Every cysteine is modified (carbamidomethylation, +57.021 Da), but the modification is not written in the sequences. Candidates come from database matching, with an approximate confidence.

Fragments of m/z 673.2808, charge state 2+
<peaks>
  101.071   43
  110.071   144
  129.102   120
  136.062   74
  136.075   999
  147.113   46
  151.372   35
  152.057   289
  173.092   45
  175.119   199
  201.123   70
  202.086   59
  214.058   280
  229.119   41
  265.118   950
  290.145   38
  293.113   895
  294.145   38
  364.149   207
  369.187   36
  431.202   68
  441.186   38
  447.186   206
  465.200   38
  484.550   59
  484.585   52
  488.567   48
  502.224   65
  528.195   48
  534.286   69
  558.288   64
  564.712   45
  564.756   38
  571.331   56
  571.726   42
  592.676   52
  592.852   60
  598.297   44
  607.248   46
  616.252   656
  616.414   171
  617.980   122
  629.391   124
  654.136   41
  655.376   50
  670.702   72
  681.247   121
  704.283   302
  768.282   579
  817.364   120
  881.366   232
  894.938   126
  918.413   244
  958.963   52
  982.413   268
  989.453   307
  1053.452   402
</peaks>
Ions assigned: 175.119 = y1 +R; 290.145 = y2 +D; 681.247 = y5 +DM[Oxidation]E; 768.282 = y6 +S; 881.366 = y7 +I; 441.186 = y7(2+); 982.413 = y8 +T; 1053.452 = y9 +A; 293.113 = b2 +YE; 364.149 = b3 +A; 465.200 = b4 +T; 502.224 = y4-CH4SO; 704.283 = y6-CH4SO; 817.364 = y7-CH4SO; 918.413 = y8-CH4SO; 989.453 = y9-CH4SO; 447.186 = b4-H2O; 265.118 = a2; 173.092 = internal AT; 201.123 = internal IS; 136.075 = immonium Y
Call: YEATISDM[Oxidation]EDR
How sure: secure, 99%
Other candidates: -
Formula: C54H84N14O24S
Theoretical neutral mass: 1344.5504 Da
Share of listed intensity explained: 65%
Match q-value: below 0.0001
Taxon: Mus musculus
Residues whose order the peaks leave open: Y1-E2, D7-E9

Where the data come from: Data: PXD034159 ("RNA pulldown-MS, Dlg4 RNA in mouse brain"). The sample was obtained from Mus musculus. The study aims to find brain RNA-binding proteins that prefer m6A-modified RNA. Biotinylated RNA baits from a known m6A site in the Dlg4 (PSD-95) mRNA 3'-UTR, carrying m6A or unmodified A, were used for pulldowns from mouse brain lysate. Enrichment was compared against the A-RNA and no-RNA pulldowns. Conditions of this sample: material: brain lysate; extract: RNA pulldown eluate (biotin elution). Cleaved with trypsin. Note that the instrument was Q Exactive HF.